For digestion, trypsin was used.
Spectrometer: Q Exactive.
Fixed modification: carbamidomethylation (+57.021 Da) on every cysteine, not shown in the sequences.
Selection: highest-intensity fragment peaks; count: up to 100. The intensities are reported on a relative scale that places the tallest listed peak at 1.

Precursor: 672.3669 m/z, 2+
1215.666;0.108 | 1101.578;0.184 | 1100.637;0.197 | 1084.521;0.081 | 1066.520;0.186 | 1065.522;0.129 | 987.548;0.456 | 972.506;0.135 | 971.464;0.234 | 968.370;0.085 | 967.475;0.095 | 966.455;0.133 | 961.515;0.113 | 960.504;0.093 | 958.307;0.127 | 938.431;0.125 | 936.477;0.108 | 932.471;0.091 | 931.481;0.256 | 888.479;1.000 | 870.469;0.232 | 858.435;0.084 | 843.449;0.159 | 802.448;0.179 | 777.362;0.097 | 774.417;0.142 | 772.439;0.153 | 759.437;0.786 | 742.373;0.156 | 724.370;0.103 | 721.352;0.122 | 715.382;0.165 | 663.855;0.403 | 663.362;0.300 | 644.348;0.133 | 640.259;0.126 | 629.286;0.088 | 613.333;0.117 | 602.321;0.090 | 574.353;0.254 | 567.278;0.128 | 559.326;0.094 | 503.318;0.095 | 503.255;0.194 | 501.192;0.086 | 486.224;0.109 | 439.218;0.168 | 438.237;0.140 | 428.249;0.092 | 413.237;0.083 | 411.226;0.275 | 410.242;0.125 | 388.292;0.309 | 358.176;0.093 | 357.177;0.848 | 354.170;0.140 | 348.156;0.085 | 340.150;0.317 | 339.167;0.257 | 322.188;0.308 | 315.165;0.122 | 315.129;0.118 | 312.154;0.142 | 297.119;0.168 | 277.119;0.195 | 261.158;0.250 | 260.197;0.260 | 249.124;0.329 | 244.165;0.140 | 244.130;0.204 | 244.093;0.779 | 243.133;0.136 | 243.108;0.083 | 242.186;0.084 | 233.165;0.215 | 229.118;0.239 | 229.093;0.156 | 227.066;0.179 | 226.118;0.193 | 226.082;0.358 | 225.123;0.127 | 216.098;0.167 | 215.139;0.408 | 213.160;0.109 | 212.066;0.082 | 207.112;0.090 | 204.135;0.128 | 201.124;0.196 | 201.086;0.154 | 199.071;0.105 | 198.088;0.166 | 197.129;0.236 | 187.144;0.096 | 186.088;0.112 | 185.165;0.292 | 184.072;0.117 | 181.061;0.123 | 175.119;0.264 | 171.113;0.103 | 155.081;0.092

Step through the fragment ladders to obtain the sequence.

The neutral mass is 1342.719 Da for the 2+ precursor at m/z 672.3669.

We read the y series from the C-terminus, starting from water plus a proton (19.018):
y2 260.197: +241.179 = a gap, perhaps K + L/I
y3 388.292: +128.095 = K
y4 503.318: +115.026 = D
y5 574.353: +71.035 = A
y7 759.437: +185.084 = a gap, perhaps A + N, or G + Q
y8 888.479: +129.042 = E
y9 987.548: +99.069 = V
y10 1100.637: +113.089 = L/I
y11 1215.666: +115.029 = D
Going from the last y ion to the whole peptide (MH+): 128.06 = Q

b ladder from the N-terminus, baseline proton = 1.007:
b2 244.093: +243.086 = a gap, perhaps D + Q, or E + N, or G + W
b3 357.177: +113.084 = L/I
b? 1084.521: +727.344 = unidentified residues
Remainder from the last b ion to MH+ minus water: 241.19 = a gap, perhaps K + L/I

Putting the steps together: QDLVE{185.084}ADK{241.179}. This is not a full sequence. Read L as L or I.

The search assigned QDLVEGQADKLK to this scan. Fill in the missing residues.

185.084 = GQ (calculated 185.080)
241.179 = LK (calculated 241.179)
Peptide mass: 1342.709 Da (calculated).

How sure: confident, 99%
Identified fragments: 185.165 int(LV-28), 186.088 int(GQ), 201.124 int(DL-28), 213.160 int(LV), 216.098 a2, 226.082 b2-18, 227.066 b2-17, 229.118 int(DL), 242.186 y2-18, 244.093 b2, 244.130 int(DK), 260.197 y2, 297.119 int(EGQ-18), 315.129 int(EGQ), 315.165 int(ADK), 339.167 b3-18, 340.150 b3-17, 357.177 b3, 388.292 y3, 428.249 int(ADKL), 438.237 b4-18, 439.218 b4-17, 503.318 y4, 567.278 b5-18, 574.353 y5, 663.362 parent-18(2+), 663.855 parent-17(2+), 759.437 y7, 870.469 y8-18, 888.479 y8, 938.431 b9-18, 987.548 y9, 1066.520 b10-18, 1084.521 b10, 1100.637 y10, 1215.666 y11